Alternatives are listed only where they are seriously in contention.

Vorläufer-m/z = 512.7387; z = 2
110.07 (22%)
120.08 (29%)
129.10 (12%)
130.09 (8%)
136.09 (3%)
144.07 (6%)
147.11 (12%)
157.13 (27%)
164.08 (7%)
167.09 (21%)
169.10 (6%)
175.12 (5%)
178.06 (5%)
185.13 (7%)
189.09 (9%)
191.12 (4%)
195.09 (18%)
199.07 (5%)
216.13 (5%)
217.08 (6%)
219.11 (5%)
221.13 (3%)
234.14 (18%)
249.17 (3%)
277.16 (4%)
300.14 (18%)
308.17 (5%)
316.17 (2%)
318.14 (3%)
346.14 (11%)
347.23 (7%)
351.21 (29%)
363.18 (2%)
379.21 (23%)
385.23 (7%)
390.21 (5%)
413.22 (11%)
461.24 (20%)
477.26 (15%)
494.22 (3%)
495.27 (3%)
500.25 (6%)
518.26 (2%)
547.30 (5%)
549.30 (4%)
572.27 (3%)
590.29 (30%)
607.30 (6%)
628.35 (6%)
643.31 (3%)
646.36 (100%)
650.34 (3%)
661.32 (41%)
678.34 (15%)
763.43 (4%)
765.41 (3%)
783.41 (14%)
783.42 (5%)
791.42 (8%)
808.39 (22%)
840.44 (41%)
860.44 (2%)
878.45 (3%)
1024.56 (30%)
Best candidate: DTFAEASQR (confident, 99%)
Theoretical neutral mass: 1023.4621 Da | Intensity explained: 24% | Bond coverage: 6 of 8 | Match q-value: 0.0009
Identified fragments: Imm-F at 120.08; y1 at 175.12; a2 at 189.09; b2-H2O at 199.07; b2 at 217.08; b3-H2O at 346.14; y3 at 390.21; y4 at 461.24; y5-H2O at 572.27; y5 at 590.29; y6 at 661.32; y7 at 808.39

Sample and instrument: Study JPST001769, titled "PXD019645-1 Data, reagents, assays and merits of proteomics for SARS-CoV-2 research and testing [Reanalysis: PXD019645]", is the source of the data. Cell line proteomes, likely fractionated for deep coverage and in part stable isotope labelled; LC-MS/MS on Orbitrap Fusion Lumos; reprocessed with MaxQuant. The sample was digested using trypsin. Note that the instrument was Orbitrap Fusion Lumos.